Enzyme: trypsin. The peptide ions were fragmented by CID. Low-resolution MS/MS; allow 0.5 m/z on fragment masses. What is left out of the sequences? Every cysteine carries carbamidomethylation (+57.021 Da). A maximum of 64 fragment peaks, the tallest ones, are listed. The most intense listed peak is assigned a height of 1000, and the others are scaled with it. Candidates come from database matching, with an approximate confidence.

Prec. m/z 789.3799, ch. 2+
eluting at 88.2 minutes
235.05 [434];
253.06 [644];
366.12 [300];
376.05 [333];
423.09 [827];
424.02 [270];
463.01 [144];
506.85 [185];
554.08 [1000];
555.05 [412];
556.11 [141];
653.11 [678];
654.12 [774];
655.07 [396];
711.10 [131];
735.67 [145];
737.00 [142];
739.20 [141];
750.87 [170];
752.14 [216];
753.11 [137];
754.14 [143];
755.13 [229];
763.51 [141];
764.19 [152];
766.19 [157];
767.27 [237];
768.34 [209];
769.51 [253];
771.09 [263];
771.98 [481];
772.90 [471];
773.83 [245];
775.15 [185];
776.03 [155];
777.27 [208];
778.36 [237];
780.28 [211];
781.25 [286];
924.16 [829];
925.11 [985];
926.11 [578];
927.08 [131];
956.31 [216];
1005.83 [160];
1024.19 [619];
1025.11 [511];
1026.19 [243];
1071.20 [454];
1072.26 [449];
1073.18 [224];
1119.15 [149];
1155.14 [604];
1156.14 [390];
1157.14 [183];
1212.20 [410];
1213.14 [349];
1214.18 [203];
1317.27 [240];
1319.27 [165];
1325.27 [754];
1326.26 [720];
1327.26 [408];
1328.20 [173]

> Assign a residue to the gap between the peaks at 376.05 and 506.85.
Difference 130.80, in line with methionine (M) (residue mass 131.04).

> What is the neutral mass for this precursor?
1576.745 Da, obtained as 2 × (m/z − 1.00728).

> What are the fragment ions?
{"y2 +PH": 253.06, "y3 +I": 366.12, "y4 +G": 423.09, "y5 +M": 554.08, "y6 +V": 653.11, "y7 +V": 752.14, "y9 +GD": 924.16, "y10 +F": 1071.20, "y12 +DM": 1317.27, "b3 +FLD": 376.05, "b4 +M": 506.85, "b5 +F": 654.12, "b6 +G": 711.10, "b8 +DV": 925.11, "b9 +V": 1024.19, "b10 +M": 1155.14, "b11 +G": 1212.20, "b12 +I": 1325.27, "prec-H2O++": 780.28, "y4 isotope": 424.02, "y5 isotope": 555.05, "b5 isotope": 655.07, "y7 isotope": 753.11, "b8 isotope": 926.11, "b9 isotope": 1025.11, "b10 isotope": 1156.14, "b11 isotope": 1213.14, "b12 isotope": 1326.26}

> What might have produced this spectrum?
FLDMFGDVVMGIPH (99%)

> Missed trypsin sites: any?
None were missed.

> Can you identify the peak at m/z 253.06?
Peak m/z 253.06 -> y2: the last 2 residues (PH), charge 1+.

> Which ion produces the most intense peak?
m/z: 554.08 | Ion: y5 | Description: the last 5 residues (MGIPH), charge 1+

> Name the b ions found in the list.
b3, b4, b5, b6, b8, b9, b10, b11 and b12.